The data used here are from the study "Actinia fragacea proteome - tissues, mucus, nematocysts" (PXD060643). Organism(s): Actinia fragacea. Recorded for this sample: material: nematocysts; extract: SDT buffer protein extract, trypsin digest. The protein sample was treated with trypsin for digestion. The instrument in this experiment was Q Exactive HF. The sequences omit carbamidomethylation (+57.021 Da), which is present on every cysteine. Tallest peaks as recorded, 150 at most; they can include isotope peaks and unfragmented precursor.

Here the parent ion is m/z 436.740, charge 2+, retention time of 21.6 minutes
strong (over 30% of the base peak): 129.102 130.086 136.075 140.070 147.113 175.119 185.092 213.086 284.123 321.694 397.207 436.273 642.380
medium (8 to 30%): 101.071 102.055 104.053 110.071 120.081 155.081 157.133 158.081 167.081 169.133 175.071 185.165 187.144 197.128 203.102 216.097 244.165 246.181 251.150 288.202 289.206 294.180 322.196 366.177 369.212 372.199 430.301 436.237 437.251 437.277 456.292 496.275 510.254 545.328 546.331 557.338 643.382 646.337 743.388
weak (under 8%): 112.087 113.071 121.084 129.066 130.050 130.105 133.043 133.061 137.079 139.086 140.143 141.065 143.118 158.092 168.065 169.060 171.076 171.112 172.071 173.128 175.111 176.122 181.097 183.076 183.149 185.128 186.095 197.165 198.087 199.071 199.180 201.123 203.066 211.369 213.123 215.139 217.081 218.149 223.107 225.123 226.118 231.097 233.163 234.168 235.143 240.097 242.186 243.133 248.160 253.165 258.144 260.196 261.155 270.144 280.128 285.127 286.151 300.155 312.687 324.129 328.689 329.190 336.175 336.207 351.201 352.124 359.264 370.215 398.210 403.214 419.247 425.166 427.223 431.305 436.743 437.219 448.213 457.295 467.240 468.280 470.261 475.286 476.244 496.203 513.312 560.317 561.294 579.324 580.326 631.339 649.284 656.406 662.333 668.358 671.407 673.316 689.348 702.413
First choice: ETPDAIVK (high, 99%)
Calculated mass: 871.4651 Da
Explained intensity: 35%
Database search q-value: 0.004
Precursor neutral mass: 871.465 Da
Order not fixed by the main ion series: E1-T2
Assigned peaks: 321.694: y6++, 642.380: y6, 129.102: y1-H2O, 147.113: y1, 284.123: internal PDA, 397.207: internal PDAI, 213.086: b2-H2O, 130.086: y1-NH3, 545.328: y5, 203.102: a2, 246.181: y2, 643.382: y6 isotope, 322.196: y6++ isotope, 430.301: y4, 496.275: internal PDAIV, 102.055: a1, 546.331: y5 isotope, 300.155: a3, 231.097: b2, 398.210: internal PDAI isotope, 359.264: y3, 425.166: b4-H2O, 285.127: internal PDA isotope, 431.305: y4 isotope, 496.203: b5-H2O, 130.105: y1-H2O isotope, 312.687: y6-H2O++